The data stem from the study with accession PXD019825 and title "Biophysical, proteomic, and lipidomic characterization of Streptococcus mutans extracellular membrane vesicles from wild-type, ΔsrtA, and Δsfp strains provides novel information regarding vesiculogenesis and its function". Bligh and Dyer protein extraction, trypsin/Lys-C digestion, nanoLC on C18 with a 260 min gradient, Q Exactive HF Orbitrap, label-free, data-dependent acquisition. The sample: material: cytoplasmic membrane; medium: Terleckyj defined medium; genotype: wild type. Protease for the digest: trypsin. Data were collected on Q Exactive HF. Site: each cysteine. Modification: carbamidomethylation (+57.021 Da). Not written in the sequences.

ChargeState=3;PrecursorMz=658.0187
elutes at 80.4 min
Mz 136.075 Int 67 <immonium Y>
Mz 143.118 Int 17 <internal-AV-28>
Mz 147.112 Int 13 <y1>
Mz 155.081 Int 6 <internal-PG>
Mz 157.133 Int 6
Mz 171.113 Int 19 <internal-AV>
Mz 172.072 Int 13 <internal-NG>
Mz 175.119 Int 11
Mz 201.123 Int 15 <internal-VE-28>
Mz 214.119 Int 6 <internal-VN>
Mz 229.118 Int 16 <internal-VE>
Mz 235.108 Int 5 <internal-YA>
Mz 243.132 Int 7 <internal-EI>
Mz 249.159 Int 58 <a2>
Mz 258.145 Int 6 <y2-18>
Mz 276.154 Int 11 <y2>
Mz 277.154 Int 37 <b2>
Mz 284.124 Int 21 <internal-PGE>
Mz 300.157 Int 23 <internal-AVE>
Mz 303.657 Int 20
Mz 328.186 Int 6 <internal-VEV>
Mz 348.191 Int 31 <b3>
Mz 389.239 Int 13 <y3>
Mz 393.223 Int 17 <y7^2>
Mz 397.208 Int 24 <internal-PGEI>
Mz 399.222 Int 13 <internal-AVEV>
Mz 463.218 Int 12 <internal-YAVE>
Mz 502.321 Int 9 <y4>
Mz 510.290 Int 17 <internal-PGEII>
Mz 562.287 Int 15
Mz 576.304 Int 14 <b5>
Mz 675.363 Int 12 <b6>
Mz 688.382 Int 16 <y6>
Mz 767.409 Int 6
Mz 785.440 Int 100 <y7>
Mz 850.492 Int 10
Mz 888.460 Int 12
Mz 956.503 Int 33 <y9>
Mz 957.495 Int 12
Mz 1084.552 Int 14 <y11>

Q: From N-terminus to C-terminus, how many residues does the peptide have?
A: It has 19 residues.

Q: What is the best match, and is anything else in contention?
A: IYAVEVVNGAGNPGEIIEK (prob. 99%)

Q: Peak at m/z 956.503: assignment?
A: m/z 956.503 = y9; the last 9 residues (GNPGEIIEK), charge 1+.

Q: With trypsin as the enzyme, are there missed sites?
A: None present.

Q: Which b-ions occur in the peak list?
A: b2, b3, b5 and b6.

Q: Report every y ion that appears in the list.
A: y1, y2, y3, y4, y6, y7, y9 and y11.